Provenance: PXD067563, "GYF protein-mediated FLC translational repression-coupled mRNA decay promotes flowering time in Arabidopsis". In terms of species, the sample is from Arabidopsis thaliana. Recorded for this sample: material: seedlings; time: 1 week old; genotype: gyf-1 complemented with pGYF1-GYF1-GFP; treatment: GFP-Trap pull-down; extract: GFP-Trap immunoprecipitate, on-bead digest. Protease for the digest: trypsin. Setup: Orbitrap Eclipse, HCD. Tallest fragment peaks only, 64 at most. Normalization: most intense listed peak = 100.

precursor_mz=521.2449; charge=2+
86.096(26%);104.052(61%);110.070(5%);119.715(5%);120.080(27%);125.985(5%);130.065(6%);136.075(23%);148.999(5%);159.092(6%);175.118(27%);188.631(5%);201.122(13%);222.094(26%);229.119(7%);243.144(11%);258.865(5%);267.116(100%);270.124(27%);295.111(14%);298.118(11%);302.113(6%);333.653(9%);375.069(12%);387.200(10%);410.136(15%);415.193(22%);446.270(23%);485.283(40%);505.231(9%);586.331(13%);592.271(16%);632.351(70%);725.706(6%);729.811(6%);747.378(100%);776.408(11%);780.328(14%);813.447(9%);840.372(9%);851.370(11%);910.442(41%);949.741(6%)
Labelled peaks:
* 86.096 = imm. L/I
* 104.052 = imm. M
* 136.075 = imm. Y
* 159.092 = imm. W
* 175.118 = y_1
* 201.122 = int. SL
* 267.116 = a_2
* 295.111 = b_2
* 302.113 = int. DW
* 387.200 = int. WSL
* 410.136 = b_3
* 446.270 = y_4
* 632.351 = y_5
* 747.378 = y_6
* 910.442 = y_7
Sequence: MYDWSLAR (near certain)
Modified residues: none; Calculated mass: 1040.4750 Da; Bond coverage: 5 of 7; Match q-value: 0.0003; Precursor neutral mass: 1040.475 Da